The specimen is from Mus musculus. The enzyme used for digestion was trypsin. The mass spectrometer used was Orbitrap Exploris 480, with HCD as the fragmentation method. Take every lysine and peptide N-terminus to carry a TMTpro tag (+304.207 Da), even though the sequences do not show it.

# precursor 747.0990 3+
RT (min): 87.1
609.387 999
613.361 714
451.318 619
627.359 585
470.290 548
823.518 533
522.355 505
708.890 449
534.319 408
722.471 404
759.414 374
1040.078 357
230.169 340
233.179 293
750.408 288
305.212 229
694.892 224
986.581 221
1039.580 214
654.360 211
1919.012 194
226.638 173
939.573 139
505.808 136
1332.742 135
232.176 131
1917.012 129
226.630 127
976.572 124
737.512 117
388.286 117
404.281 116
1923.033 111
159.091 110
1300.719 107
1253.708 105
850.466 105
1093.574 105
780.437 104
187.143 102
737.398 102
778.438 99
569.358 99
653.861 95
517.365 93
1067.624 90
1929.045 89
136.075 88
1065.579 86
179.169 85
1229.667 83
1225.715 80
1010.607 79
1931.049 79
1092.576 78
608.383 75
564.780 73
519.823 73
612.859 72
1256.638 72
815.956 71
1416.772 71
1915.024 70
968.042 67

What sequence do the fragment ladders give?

From precursor m/z 747.0990 and charge 3+, the neutral mass comes to 2238.275 Da.

y series from the C-terminal end, starting value H2O + H+ (19.018):
y1 451.318: +432.300 = K(+304.21)
y2 522.355: +71.037 = A
y3 609.387: +87.032 = S
y4 722.471: +113.084 = L/I
y5 823.518: +101.047 = T
y6 986.581: +163.063 = Y
y ion 1300.719: +314.138 = a mass that would fit Q + W
From the last y ion to the whole peptide (MH+): 938.56 = a stretch of undetermined residues

b series, reading in from the N-terminus, initial value a proton (1.007):
b1 737.512: +736.505 = K(+304.21) with the terminal +304.21
b3 939.573: +202.061 = a mass that would fit A + M, or C + V, or D + S
b4 1010.607: +71.034 = A
b5 1067.624: +57.017 = G
b6 1253.708: +186.084 = W
b7 1416.772: +163.064 = Y

Sequence with mass gaps: K<gap 202.061>AGWYTLSAK. L = Leu or Ile.

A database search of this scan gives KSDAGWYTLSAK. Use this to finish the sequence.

SD accounts for the 202.061 gap (calc. 202.059).
Calculated mass 2238.283 Da; observed 2238.275 Da.

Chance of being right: 0.99
Explained peaks: 451.318 y1; 522.355 y2; 609.387 y3; 722.471 y4; 823.518 y5; 986.581 y6; 1300.719 y9; 737.512 b1; 939.573 b3; 470.290 b3^2; 1010.607 b4; 505.808 b4^2; 1067.624 b5; 534.319 b5^2; 1253.708 b6; 627.359 b6^2; 1416.772 b7; 708.890 b7^2; 759.414 b8^2; 815.956 b9^2; 750.408 b8-H2O^2; 850.466 b10-H2O^2; 1225.715 a6; 136.075 imm Y; 159.091 imm W; 305.212 intact tag